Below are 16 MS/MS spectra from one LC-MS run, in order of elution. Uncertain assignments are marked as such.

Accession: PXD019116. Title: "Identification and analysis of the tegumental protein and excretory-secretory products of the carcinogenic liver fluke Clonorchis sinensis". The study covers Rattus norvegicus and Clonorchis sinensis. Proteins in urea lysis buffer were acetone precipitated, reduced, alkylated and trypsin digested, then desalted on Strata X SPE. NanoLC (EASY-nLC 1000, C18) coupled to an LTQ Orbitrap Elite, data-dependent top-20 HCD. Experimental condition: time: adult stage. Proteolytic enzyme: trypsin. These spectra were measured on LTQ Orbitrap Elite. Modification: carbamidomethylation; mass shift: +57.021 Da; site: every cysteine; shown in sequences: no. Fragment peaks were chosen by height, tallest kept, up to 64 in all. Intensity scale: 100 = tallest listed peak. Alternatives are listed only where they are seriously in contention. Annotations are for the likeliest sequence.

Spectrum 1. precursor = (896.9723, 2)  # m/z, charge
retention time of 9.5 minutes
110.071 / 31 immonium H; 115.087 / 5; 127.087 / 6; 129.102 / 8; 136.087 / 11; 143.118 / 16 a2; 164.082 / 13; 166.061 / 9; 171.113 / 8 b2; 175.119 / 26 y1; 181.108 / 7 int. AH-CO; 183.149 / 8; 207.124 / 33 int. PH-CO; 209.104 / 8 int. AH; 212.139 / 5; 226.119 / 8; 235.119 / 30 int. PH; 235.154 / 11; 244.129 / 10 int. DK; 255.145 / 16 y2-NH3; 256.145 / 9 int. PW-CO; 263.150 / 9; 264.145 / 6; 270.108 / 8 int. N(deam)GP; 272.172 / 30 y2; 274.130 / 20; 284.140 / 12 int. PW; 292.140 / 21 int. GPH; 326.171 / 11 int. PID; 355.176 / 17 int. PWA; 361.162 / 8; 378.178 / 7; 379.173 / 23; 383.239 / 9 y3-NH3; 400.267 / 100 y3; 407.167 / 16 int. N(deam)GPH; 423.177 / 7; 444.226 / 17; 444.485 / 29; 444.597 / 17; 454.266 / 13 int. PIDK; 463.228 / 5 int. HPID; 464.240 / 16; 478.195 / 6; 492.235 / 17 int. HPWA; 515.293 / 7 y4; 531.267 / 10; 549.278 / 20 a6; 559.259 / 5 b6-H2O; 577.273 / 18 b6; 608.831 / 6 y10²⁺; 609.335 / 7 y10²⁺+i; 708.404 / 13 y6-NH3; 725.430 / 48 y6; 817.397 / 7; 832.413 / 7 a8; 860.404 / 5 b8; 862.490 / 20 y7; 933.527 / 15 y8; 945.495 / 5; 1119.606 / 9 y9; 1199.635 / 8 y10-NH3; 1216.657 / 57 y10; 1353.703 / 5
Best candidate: AVN(deam)GPHPWAHPIDKPR
Posterior probability: 95%
PTMs: deamidation on N3 | Formula: C82H121N25O21 | Cleavages seen: 10 of 15 | Order not fixed by the main ion series: A1-V2, N3-H6, P11-I12

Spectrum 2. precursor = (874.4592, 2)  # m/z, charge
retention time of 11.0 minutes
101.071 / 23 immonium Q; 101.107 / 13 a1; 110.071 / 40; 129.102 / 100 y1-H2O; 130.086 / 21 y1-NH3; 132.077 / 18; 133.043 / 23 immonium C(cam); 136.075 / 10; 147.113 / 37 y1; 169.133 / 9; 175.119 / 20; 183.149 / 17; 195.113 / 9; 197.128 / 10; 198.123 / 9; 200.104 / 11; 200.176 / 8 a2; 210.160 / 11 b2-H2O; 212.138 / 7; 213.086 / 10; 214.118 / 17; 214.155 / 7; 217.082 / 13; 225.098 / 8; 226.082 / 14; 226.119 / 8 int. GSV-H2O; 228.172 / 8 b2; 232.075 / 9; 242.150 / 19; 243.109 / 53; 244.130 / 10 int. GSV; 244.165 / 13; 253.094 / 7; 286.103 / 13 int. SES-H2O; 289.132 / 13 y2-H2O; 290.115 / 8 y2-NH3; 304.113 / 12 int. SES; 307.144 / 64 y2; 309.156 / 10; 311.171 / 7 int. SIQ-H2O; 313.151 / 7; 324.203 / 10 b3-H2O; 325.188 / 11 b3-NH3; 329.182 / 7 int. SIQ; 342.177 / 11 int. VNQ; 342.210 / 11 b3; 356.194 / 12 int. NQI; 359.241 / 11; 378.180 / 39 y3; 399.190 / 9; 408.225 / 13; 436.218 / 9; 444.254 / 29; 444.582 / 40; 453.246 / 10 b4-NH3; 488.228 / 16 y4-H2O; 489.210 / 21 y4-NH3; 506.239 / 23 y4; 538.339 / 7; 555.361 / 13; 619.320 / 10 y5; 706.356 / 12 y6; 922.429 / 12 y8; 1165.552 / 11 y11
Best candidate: KVNQIGSVSESIQACK
Posterior probability: 99%
PTMs: only the fixed ones | Formula: C72H126N22O26S | Cleavages seen: 10 of 15 | Protein's organism: Clonorchis sinensis | Order not fixed by the main ion series: K1-V2, Q4-I5, G6-V8, S9-E10

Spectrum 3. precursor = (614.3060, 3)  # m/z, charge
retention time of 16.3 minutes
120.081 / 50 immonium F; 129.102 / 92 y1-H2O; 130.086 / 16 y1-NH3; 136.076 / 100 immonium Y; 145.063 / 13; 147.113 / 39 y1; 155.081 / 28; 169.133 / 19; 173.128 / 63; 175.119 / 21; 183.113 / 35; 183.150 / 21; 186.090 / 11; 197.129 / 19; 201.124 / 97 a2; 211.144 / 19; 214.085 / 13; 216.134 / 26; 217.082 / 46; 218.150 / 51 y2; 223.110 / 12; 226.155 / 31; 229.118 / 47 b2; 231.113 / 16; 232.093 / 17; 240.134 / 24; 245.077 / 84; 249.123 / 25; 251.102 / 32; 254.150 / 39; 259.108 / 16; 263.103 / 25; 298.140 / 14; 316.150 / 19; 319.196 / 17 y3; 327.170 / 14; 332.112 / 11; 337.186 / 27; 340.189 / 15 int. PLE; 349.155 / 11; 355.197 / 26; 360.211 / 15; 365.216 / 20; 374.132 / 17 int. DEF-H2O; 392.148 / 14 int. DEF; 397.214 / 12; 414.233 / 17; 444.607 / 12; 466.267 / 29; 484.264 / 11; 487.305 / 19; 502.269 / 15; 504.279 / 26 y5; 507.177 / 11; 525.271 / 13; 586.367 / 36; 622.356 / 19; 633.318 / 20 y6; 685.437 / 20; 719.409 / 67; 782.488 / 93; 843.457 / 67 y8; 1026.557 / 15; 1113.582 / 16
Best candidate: IDEFDYSKPLEGQTAK
Posterior probability: 90%
PTMs: none | Formula: C82H125N19O29 | Cleavages seen: 7 of 15 | Protein's organism: Clonorchis sinensis | Order not fixed by the main ion series: I1-D2, E3-K8, P9-L10, G12-Q13

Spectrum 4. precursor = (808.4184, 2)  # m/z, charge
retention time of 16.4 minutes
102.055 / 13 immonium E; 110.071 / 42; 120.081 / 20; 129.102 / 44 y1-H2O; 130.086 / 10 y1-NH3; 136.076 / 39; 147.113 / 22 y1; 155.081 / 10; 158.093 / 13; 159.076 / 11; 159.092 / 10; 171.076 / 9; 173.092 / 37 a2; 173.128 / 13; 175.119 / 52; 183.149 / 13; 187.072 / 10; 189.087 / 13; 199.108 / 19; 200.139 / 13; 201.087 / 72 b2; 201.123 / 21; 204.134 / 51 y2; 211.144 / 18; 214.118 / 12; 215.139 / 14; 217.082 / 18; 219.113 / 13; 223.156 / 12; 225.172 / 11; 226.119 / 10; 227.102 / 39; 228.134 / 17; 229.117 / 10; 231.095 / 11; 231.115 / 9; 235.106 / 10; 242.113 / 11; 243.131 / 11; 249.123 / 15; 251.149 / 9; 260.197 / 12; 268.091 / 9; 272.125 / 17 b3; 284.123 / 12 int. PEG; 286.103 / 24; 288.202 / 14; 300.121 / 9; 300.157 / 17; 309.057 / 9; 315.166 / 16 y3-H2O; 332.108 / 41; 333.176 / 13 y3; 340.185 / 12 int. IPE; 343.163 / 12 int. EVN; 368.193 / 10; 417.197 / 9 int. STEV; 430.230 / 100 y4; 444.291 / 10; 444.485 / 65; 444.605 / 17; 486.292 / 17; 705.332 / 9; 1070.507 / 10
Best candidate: AEASTEVNIASIPEGK
Posterior probability: 75%

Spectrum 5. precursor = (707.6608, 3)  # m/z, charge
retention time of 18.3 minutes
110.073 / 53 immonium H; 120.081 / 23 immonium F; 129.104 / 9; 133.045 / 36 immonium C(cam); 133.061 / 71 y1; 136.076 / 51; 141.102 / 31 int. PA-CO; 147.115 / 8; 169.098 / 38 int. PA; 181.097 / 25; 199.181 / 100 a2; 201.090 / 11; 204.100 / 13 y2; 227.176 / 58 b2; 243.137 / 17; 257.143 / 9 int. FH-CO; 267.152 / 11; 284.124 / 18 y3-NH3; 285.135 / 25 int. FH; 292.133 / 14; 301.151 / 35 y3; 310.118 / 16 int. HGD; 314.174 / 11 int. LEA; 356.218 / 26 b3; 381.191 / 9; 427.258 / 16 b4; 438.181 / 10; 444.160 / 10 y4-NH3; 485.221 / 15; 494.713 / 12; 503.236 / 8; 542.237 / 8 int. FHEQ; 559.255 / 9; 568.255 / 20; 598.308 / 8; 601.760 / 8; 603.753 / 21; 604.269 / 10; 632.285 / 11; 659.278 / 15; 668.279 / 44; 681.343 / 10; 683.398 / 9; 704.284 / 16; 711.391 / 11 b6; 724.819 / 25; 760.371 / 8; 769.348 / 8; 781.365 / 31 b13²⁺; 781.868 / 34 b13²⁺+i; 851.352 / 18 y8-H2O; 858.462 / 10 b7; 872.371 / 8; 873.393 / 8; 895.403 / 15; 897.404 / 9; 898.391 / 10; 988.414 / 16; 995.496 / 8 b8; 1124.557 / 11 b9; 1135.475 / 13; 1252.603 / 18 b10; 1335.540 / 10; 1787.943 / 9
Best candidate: LLEAFHFHEQHGDVCPAN
Posterior probability: 99%
PTMs: only the fixed ones | Formula: C94H133N27O28S | Cleavages seen: 12 of 17 | Order not fixed by the main ion series: F5-H6, H11-D13, V14-C15

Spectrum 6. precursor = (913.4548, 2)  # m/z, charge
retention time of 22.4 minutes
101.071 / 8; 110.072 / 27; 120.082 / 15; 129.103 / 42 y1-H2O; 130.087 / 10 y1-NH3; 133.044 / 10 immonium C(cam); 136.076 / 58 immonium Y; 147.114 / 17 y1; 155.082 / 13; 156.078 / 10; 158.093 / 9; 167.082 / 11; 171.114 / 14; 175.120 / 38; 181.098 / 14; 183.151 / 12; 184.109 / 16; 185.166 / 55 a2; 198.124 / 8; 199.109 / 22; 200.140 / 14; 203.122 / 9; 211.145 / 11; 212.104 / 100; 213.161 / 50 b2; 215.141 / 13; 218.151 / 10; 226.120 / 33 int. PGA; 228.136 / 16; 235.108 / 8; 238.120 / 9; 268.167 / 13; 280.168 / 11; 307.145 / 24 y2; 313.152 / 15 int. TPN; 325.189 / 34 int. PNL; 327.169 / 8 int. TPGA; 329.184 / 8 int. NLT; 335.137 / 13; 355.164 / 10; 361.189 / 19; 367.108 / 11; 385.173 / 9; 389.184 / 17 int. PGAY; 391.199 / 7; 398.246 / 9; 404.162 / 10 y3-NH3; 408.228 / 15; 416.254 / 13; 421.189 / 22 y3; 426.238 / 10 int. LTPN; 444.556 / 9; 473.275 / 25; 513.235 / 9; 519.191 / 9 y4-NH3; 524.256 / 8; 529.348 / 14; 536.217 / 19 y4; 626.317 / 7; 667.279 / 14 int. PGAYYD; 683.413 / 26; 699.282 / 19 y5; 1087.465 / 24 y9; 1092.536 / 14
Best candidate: VLTPNLTPGAYYDNCK
Posterior probability: 90%
PTMs: only the fixed ones | Formula: C81H124N20O26S | Cleavages seen: 7 of 15 | Order not fixed by the main ion series: V1-L2, T3-T7, P8-Y11

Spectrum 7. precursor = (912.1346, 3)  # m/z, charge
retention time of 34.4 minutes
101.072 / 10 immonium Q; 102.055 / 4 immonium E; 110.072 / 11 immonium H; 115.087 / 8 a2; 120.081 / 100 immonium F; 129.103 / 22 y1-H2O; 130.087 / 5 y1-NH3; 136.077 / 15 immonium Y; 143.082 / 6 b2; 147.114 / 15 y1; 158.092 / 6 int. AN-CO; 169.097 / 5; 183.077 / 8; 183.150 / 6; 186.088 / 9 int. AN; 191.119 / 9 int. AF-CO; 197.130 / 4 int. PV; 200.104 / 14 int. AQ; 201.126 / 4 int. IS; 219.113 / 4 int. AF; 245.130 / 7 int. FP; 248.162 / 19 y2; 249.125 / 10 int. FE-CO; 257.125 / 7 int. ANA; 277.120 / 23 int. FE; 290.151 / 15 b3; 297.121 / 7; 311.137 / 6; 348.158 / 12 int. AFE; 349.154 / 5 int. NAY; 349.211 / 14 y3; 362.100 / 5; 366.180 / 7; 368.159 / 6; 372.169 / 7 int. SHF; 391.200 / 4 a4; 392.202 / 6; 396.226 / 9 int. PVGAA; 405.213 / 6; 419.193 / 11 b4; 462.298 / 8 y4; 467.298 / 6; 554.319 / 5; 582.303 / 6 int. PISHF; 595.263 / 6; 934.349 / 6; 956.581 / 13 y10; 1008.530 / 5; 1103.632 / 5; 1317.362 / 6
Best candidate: AAFEAQANAYCPISHFPVGAAVLTTK
Posterior probability: 90%
PTMs: only the fixed ones | Formula: C124H188N32O36S | Cleavages seen: 8 of 25 | Protein's organism: Clonorchis sinensis | Order not fixed by the main ion series: A5-F16, P17-V22

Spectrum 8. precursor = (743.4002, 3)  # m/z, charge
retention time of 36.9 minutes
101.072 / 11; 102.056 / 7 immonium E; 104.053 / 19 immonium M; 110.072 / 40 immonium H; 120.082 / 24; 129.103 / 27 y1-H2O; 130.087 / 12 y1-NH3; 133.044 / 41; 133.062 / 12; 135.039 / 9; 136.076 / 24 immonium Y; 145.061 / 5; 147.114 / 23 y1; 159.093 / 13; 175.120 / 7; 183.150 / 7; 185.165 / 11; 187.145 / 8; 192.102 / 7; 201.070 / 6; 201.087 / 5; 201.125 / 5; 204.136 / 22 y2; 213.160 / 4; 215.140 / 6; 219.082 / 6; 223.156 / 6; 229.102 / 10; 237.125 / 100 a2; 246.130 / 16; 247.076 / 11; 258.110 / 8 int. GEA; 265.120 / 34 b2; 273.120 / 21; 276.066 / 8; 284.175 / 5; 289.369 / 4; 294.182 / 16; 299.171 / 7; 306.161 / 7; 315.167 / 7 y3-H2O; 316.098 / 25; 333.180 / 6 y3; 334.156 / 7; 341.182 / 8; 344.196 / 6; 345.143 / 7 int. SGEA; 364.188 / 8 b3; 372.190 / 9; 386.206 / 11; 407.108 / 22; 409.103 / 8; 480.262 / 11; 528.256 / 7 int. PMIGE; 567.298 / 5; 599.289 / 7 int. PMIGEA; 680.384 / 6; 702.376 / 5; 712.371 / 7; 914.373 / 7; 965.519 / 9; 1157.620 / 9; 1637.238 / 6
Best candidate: TYVLSGEALHPMIGEALLEGK
Posterior probability: 90%
PTMs: none | Formula: C100H162N24O31S | Cleavages seen: 5 of 20 | Order not fixed by the main ion series: T1-Y2, L4-L18

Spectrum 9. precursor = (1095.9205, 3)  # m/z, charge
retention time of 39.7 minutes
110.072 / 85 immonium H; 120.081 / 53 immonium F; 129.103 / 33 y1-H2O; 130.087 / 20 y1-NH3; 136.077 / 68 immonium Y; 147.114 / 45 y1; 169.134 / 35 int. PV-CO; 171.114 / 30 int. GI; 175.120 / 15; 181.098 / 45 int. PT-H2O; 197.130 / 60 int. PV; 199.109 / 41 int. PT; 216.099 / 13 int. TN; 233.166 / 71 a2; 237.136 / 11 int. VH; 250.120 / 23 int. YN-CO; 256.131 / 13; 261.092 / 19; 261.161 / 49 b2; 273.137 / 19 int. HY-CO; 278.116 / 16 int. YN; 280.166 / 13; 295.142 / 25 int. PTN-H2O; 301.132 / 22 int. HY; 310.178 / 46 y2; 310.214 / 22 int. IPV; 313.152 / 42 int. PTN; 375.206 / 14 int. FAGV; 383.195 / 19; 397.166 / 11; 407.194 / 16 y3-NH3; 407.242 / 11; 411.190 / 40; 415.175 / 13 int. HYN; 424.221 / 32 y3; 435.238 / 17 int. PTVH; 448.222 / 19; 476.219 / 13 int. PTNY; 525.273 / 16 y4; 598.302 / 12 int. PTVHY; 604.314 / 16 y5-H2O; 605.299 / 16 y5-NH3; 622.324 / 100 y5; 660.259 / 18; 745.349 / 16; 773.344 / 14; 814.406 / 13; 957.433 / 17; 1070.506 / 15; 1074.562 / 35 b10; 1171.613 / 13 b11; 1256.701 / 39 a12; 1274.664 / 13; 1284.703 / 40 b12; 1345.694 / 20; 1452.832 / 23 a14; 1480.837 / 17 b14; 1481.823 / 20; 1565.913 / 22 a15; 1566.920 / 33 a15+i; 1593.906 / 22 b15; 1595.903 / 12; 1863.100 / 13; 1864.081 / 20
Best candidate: IFAGVDVTRDPIPVLPTVHYNMGGIPTNYK at M+1
Posterior probability: 75%
Other contenders: IFAGVDVTRDPIPVLPTVHYN(deam)MGGIPTNYK (prob. 15%)
Protein's organism: Clonorchis sinensis

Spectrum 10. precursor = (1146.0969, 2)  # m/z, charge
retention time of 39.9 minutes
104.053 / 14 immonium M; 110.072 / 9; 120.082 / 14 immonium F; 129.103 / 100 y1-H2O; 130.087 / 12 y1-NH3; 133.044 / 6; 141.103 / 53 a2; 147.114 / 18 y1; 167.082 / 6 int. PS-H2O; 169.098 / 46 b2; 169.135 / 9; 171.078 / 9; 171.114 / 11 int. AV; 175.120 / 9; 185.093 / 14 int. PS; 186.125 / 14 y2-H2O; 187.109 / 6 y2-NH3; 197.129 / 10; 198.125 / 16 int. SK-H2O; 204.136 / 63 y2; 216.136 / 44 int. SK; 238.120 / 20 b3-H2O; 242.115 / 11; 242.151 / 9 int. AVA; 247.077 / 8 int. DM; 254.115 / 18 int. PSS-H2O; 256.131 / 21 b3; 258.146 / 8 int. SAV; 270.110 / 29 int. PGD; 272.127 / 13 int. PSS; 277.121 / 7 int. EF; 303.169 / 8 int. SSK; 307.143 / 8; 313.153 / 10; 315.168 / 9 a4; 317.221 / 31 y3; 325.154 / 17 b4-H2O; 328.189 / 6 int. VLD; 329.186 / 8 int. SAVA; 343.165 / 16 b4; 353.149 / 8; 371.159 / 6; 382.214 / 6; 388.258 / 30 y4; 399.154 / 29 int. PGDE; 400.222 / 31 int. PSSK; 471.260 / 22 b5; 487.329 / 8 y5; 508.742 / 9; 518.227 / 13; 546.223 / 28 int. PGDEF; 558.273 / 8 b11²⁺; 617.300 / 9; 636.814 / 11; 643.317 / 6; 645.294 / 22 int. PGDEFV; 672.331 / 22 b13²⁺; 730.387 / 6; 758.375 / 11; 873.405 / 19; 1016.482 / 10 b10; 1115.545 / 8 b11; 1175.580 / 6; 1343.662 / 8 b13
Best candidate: APSSKPGDEFVLDMATSAVALGK
Posterior probability: 98%
PTMs: none | Formula: C100H163N25O34S | Cleavages seen: 12 of 22 | Order not fixed by the main ion series: A1-P2, P6-F10, L12-D13, M14-A18

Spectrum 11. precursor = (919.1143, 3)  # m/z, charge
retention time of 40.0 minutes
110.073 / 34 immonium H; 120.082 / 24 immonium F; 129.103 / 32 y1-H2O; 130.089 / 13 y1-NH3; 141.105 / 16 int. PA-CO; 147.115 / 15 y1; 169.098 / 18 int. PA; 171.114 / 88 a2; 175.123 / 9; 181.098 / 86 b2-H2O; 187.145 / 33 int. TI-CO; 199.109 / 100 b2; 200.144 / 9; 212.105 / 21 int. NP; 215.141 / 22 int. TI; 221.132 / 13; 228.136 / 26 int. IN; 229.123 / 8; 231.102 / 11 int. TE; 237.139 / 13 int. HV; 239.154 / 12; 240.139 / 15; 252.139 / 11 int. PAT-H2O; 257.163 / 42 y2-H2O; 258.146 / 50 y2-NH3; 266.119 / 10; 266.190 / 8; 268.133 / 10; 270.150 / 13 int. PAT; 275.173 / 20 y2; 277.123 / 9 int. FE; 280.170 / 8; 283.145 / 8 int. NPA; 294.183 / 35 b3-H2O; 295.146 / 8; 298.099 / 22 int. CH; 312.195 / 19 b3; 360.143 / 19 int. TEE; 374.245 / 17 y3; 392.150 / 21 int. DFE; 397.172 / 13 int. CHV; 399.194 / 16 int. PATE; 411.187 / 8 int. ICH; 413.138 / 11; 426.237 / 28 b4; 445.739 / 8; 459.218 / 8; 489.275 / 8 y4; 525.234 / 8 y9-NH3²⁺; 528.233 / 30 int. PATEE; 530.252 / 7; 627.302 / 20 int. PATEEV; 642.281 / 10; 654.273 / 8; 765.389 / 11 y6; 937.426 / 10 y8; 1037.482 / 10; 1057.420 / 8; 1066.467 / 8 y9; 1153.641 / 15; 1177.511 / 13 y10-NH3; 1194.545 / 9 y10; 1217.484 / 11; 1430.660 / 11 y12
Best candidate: PTINPATEEVICHVQEGDFEDVQK
Posterior probability: 99%
PTMs: only the fixed ones | Formula: C118H183N31O43S | Cleavages seen: 12 of 23 | Protein's organism: Clonorchis sinensis | Order not fixed by the main ion series: P1-T2, P5-C12, H13-V14, G17-D18, F19-E20

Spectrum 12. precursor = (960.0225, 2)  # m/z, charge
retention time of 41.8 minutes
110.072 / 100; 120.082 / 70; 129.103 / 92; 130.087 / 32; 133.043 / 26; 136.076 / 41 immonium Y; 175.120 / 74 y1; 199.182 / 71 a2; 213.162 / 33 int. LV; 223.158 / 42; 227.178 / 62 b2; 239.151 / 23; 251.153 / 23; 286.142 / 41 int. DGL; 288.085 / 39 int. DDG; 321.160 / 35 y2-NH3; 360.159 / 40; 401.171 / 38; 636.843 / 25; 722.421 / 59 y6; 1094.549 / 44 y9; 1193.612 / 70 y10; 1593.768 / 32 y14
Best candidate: LLVDDGLVEQDVATLYR
Posterior probability: 90%
PTMs: none | Formula: C85H139N21O29 | Cleavages seen: 6 of 16 | Order not fixed by the main ion series: D4-L7, E9-D11, V12-Y16

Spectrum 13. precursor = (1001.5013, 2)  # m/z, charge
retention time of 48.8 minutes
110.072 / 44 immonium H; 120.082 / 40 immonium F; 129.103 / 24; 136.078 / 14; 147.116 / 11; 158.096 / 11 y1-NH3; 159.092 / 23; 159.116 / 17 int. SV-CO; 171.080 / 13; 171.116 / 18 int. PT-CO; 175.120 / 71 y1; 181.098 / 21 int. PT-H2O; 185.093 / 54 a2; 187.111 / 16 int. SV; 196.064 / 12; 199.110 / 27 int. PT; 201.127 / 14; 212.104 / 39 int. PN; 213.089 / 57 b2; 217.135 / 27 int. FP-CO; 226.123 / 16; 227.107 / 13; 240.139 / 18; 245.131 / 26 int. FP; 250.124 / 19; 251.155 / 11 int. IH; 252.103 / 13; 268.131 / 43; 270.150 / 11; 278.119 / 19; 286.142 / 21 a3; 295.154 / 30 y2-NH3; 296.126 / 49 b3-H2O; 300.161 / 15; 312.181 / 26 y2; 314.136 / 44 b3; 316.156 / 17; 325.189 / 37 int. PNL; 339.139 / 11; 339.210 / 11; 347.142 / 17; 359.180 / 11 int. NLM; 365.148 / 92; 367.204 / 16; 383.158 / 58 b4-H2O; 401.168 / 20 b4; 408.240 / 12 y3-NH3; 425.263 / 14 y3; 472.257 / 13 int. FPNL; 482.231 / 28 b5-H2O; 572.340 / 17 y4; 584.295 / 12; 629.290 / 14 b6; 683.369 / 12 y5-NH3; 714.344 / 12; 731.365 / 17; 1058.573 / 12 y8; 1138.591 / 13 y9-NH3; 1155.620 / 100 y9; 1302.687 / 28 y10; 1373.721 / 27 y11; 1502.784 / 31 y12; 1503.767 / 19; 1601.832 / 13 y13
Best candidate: DPTSVEAFPNLMQFIHR
Posterior probability: 99%
PTMs: none | Formula: C90H136N24O26S | Cleavages seen: 12 of 16 | Order not fixed by the main ion series: D1-P2, N10-Q13

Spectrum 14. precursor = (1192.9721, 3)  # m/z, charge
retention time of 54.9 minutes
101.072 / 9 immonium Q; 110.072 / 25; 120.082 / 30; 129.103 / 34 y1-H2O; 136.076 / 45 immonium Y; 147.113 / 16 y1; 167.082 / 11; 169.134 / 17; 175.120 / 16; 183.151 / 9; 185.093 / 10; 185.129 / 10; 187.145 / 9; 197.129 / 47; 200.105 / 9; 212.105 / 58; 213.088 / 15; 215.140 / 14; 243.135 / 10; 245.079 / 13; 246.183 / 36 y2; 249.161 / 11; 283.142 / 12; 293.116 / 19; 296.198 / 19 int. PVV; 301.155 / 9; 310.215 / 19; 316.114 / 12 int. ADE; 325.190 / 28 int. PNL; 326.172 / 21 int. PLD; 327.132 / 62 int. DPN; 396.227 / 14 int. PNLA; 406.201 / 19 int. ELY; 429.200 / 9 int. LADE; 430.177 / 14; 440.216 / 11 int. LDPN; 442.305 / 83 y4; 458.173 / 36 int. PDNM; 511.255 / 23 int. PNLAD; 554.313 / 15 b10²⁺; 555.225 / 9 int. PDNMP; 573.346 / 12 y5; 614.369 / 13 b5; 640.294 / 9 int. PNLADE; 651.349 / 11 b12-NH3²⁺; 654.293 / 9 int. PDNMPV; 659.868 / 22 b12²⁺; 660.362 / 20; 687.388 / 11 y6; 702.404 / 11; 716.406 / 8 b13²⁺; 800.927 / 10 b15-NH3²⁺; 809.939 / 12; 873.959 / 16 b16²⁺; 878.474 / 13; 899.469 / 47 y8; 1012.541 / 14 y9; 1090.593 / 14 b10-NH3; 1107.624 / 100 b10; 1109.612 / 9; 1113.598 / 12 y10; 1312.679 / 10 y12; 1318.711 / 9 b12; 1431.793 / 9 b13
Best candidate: KTVERPAPLDPNLADELYELAQTLPDNMPVVK
Posterior probability: 90%
PTMs: none | Formula: C159H258N40O51S | Cleavages seen: 14 of 31 | Protein's organism: Clonorchis sinensis | Order not fixed by the main ion series: K1-R5, P6-D10, P11-N12, A14-E16, L17-L20, A21-Q22, P25-D26, P29-V30

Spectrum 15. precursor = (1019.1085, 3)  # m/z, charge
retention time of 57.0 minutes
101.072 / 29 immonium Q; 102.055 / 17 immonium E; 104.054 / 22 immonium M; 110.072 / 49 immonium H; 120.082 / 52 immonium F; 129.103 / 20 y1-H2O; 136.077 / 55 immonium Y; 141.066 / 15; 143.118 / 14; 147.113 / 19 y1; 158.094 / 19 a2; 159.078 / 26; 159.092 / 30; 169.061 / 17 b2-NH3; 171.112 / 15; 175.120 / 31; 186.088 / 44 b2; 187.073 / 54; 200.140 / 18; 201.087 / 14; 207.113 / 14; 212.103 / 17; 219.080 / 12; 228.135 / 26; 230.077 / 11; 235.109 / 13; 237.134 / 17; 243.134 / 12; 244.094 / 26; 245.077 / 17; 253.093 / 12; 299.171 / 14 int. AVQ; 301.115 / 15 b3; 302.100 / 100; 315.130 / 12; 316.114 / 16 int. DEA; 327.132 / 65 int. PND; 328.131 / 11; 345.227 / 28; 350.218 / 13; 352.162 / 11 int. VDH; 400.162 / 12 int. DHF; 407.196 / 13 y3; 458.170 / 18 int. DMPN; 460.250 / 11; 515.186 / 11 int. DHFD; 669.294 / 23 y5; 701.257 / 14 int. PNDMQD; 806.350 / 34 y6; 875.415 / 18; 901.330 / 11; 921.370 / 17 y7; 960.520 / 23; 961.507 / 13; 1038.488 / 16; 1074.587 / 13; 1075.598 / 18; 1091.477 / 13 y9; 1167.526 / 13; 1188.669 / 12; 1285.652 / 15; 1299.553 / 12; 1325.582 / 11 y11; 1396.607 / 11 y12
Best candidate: NADMPNDMQDEAVQVAAYAVDHFDMEK at M+1
Posterior probability: 45%
Other contenders: NADMPN(deam)DMQDEAVQVAAYAVDHFDMEK (prob. 20%); N(deam)ADMPNDMQDEAVQVAAYAVDHFDMEK (prob. 15%)

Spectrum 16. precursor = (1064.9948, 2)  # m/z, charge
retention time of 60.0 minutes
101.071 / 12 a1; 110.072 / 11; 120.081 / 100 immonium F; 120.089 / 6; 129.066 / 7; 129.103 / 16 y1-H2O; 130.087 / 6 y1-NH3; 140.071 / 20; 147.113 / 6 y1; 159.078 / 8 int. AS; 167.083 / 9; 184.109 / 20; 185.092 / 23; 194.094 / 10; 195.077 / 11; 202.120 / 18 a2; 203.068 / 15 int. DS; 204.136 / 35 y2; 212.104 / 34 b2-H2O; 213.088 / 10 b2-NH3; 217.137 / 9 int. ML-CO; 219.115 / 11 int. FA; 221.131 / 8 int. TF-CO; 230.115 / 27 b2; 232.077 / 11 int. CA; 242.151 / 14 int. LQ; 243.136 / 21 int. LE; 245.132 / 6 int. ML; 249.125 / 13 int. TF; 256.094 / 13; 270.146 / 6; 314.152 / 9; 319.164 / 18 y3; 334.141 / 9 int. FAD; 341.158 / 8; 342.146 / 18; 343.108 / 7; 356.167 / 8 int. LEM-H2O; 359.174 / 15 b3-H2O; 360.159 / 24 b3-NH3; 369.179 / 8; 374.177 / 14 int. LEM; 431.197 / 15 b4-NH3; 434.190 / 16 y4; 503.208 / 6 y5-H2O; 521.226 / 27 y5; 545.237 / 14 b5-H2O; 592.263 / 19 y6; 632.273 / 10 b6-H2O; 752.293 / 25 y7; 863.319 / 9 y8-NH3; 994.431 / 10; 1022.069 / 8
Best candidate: QTFADSILEMLQCASDDGK
Posterior probability: 90%
PTMs: only the fixed ones | Formula: C88H141N23O34S2 | Cleavages seen: 8 of 18 | Order not fixed by the main ion series: Q1-T2, F3-Q12